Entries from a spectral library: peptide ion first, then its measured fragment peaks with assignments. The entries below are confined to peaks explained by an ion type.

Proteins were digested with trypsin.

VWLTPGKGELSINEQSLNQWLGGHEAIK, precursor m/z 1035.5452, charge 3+
215.139	11	internal LT
228.135	6	internal IN
243.109	6	internal NQ
244.093	3	internal NE
258.160	31	a2
260.198	6	y2
283.177	14	internal PGK
286.155	100	b2
331.235	11	y3
381.151	3	internal GGHE
383.208	3	internal WLT-H2O
399.239	29	b3
401.218	7	internal WLT
460.277	8	y4
482.277	8	b4-H2O
500.288	20	b4
582.324	9	internal PGKGEL
597.337	8	b5
654.355	11	b6
683.374	3	y12++
711.379	55	y7
824.463	37	y8
1010.541	31	y9
1121.577	10	y10-NH3
1138.601	9	y10
1153.585	7	y21-NH3++
1168.640	6	b11
1235.627	7	y11-NH3
1252.643	30	y11
1281.714	7	b12
1365.730	8	y12
1435.729	3	y13-NH3
1452.758	16	y13
1563.776	5	y14-NH3
1580.794	3	y14
1581.778	3	y14 iso1
1709.854	3	y15
1823.879	8	y16
ID confidence: very high, 99%

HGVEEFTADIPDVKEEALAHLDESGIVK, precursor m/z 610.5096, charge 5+
213.087	39	internal PD
221.128	4	internal FT-CO
228.171	4	y2-H2O
229.118	4	internal VE
231.113	5	internal FT-H2O
246.181	20	y2
249.125	3	internal FT
251.152	3	internal HL
276.145	6	b3-H2O
288.119	43	internal TAD
294.156	21	b3
312.155	11	internal PDV
405.185	3	b4-H2O
423.196	27	b4
503.316	4	y5
524.250	4	a5
534.234	6	b5-H2O
552.241	100	b5
632.363	4	y6
671.316	12	a6
681.295	3	b6-H2O
699.312	50	b6
747.389	30	y7
782.347	15	b7-H2O
800.361	6	b7
860.478	21	y8
968.404	21	b9-H2O
986.425	20	b9
997.535	19	y9
1068.562	10	y10
1081.492	6	b10-H2O
1252.680	4	y12
ID confidence: very high, 99%

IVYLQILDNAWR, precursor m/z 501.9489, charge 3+
112.086	3	R-NH3 immonium
136.076	71	Y immonium
158.092	12	y1-NH3
159.092	23	W immonium
175.119	41	y1
185.165	53	a2
199.181	4	internal IL-CO
201.123	2	internal LD-CO
213.159	50	b2
214.155	9	internal LQ-CO
227.175	4	internal IL
229.118	3	internal LD
230.077	9	internal DN
235.144	10	internal VY-CO
242.149	23	internal LQ
249.159	39	internal YL-CO
263.138	15	internal VY
277.155	26	internal YL
301.113	4	internal DNA
343.161	2	internal LDN
344.170	21	y2-NH3
355.236	7	internal LQI
361.197	17	y2
376.223	52	b3
405.215	25	internal YLQ
415.207	3	y3-NH3
432.234	13	y3
461.313	8	a4
489.308	14	b4
504.278	9	internal VYLQ
518.296	10	internal YLQI
529.248	15	y4-NH3
546.279	67	y4
617.368	15	b5
643.290	3	y5-H2O
644.276	12	y5-NH3
661.304	100	y5
757.363	4	y6-NH3
774.391	43	y6
887.480	16	y7
998.494	8	y8-NH3
1015.521	4	y8
ID confidence: very high, 99%

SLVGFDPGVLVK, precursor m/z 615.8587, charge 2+
86.096	46	L/I immonium
88.039	3	D immonium
120.081	35	F immonium
129.102	17	y1-H2O
130.085	5	y1-NH3
147.113	10	y1
155.081	3	internal PG
157.097	3	internal VG
173.128	100	a2
185.165	5	internal LV-CO
201.123	67	b2
213.159	2	internal LV
246.181	2	y2
254.150	9	internal PGV
300.190	6	b3
359.265	10	y3
367.233	12	internal PGVL
369.178	2	internal DPGV
419.193	5	internal VGFD
466.301	7	internal PGVLV
612.407	66	y6
727.431	8	y7
874.493	5	y8
931.526	24	y9
1030.580	8	y10
ID confidence: very high, 99%

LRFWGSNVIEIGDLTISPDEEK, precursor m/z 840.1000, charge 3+
185.092	5	internal SP
187.145	6	internal LT-CO
197.129	7	internal LT-H2O
201.124	6	internal IS
213.087	5	internal PD
215.139	12	internal LT
225.123	6	internal IE-H2O
243.134	10	internal IE
258.145	5	y2-H2O
276.155	5	y2
286.139	11	internal IGD
387.186	10	y3-H2O
429.165	7	internal SPDE
471.167	8	internal PDEE
599.265	7	y5-H2O
617.277	76	y5
704.310	100	y6
817.397	45	y7
861.430	35	b7
918.442	60	y8
932.518	25	a8
960.504	65	b8
1031.522	8	y9
1073.592	44	b9
1146.552	22	y10
1174.639	7	a10
1202.639	64	b10
1316.668	25	y12
1487.753	10	b13
ID confidence: very high, 99%